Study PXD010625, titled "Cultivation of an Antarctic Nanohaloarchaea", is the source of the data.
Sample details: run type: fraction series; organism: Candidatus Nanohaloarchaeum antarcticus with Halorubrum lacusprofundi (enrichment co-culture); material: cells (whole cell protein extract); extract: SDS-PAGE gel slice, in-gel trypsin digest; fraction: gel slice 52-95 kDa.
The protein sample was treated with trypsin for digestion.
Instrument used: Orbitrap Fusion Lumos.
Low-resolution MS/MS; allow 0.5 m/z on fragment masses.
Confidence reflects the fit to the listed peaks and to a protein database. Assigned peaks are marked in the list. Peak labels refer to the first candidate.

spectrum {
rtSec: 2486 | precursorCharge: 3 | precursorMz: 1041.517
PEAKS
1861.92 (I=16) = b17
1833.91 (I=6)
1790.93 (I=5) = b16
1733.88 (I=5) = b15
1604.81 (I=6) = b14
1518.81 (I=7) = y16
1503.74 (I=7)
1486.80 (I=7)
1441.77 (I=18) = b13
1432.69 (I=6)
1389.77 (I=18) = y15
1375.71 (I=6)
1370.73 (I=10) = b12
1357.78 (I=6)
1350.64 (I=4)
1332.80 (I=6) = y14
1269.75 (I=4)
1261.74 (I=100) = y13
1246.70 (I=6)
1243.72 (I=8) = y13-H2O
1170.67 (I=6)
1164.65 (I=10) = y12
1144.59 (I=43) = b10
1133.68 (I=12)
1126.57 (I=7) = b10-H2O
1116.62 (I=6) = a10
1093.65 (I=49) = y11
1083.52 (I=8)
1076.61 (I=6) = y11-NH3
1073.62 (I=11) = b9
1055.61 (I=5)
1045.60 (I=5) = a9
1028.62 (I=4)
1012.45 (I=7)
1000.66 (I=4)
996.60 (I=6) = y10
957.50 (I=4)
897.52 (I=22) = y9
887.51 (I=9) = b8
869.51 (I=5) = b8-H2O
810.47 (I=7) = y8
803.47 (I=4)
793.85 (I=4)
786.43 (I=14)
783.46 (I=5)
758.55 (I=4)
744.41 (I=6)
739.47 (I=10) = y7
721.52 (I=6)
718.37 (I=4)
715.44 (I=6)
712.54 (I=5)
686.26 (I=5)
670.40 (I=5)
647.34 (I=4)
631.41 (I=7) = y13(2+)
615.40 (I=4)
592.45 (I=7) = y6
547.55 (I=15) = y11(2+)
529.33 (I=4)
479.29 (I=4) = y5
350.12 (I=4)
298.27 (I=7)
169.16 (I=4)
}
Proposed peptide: TASVPFHFWAPEAYEGAPAPVSAFLSSASK [98%]
Elemental formula: C147H208N34O42; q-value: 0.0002; Residues whose order the peaks leave open: T1-F8, P11-E12, S26-K30